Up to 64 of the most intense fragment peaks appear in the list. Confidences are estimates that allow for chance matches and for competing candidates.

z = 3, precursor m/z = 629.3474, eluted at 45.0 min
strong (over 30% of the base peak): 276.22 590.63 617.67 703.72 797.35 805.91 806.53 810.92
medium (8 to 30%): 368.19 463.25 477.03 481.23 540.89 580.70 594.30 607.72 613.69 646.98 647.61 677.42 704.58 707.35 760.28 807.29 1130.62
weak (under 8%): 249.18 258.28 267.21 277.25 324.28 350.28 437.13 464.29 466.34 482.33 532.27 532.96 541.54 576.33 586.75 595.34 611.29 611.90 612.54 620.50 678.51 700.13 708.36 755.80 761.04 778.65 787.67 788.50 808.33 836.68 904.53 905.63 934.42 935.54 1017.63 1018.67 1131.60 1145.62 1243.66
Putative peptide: [Acetyl]-SHTILLVQPNPRPDTR 99%
Explained intensity: 59%
Measured neutral mass: 1885.020 Da
Order taken from the database: S1-H2, P9-N10, P11-R12, P13-D14, T15-R16
Labelled peaks: y(12)(2+) = 703.72, y(2) = 276.22, b(14)(2+) = 805.91, b(7) = 806.53, y(10)(2+) = 590.63, y(14)(2+) = 810.92, y(13)(2+) = 760.28, y(11)(2+) = 646.98, y(8)(2+) = 477.03, b(4)-H2O = 463.25, b(4) = 481.23, b(5) = 594.30, b(6) = 707.35, b(3) = 368.19, y(9)(2+) or y(14)(3+) = 540.89, b(7)-H2O = 788.50, b(5) iso1 = 595.34, b(4)-H2O iso1 = 464.29, b(6) iso1 = 708.36, b(4) iso1 = 482.33, b(2)-H2O = 249.18, b(12)(2+) = 700.13, b(5)-H2O = 576.33, b(2) = 267.21, b(10) = 1145.62

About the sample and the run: In terms of species, the sample is from Magallana gigas. Recorded for this sample: material: gill mitochondria. The protease used was trypsin. Ions fragmented via CID. Low-resolution MS/MS; allow 0.5 m/z on fragment masses.